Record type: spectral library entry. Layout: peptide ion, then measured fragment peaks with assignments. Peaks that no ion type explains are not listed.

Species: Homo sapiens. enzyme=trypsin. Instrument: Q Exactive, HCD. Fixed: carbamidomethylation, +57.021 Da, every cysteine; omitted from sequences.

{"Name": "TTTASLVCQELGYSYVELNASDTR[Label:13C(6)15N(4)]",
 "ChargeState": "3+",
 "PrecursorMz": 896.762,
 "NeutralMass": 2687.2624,
 "mass": [101.07, 102.06, 133.04, 136.08, 183.11, 185.09, 185.13, 201.12, 203.10, 223.11, 229.12, 251.10, 286.14, 286.17, 289.10, 300.19, 418.14, 488.23, 557.29, 559.27, 673.31, 786.40, 1014.51, 1177.57, 1264.60, 1484.69],
 "y": [9, 9, 13, 100, 6, 10, 13, 10, 8, 9, 7, 10, 11, 62, 12, 6, 12, 14, 8, 14, 33, 26, 32, 12, 17, 8],
 "assignment": ["immonium Q", "immonium E", "immonium C(cam)", "immonium Y", "SL-H2O internal", "b2-H2O", "y1", "SL internal", "b2", "YS-CO internal", "VE internal", "YS internal", "b3-H2O", "y2", "CQ internal", "SLV internal", "CQE internal", "y4", "b6-H2O", "y5", "y6", "y7", "y9", "y10", "y11", "y13"]}
Reliability: 0.99